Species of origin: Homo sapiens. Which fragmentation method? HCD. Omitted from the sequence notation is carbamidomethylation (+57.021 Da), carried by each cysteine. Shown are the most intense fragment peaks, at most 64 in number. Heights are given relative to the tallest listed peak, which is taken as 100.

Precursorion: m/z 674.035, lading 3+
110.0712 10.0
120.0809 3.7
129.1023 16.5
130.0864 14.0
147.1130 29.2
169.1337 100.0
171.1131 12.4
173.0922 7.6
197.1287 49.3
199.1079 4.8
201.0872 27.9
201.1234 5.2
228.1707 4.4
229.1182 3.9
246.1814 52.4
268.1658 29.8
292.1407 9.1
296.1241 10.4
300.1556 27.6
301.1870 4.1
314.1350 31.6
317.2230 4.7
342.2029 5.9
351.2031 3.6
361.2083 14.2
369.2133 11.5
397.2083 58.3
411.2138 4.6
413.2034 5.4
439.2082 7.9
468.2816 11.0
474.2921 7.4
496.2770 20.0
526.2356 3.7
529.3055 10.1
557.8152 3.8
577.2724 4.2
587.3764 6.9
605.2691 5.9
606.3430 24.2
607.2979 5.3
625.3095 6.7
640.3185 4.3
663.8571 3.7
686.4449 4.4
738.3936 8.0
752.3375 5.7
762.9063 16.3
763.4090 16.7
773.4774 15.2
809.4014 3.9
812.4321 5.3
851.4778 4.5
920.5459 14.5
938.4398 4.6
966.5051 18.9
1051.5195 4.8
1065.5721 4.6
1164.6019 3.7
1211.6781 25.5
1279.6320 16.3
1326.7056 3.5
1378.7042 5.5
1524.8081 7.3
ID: PVAQ[Deamidated]VPTDPGHFSVLLDVK 99%
Intensity explained: 87%
Backbone bonds with an ion: 16 of 18
Taxon: Homo sapiens
Residues whose order the peaks leave open: P1-V2, P6-T7
Interpreted peaks:
ion	m/z
y1	147.1130
y2	246.1814
y3	361.2083
y4	474.2921
y5	587.3764
y6	686.4449
y7	773.4774
y8	920.5459
y9++	529.3055
y10++	557.8152
y11	1211.6781
y11++	606.3430
y12	1326.7056
y12++	663.8571
y14	1524.8081
y14++	762.9063
b2	197.1287
b3	268.1658
b4	397.2083
b5	496.2770
b8	809.4014
y1-H2O	129.1023
y1-NH3	130.0864
y2-H2O	228.1707
a2	169.1337
a4	369.2133
a5	468.2816
internal VA	171.1131
internal AQ[Deamidated]-CO	173.0922
internal PT	199.1079
internal AQ[Deamidated]	201.0872
internal Q[Deamidated]V-CO	201.1234
internal Q[Deamidated]V	229.1182
internal PGH	292.1407
internal PTD-H2O	296.1241
internal VAQ[Deamidated]	300.1556
internal PTD	314.1350
internal LLD	342.2029
internal VPTD	413.2034
internal PGHF	439.2082
internal PTDPGH	605.2691
internal PGHFSV	625.3095
imm. H	110.0712
imm. F	120.0809
y14++ iso1	763.4090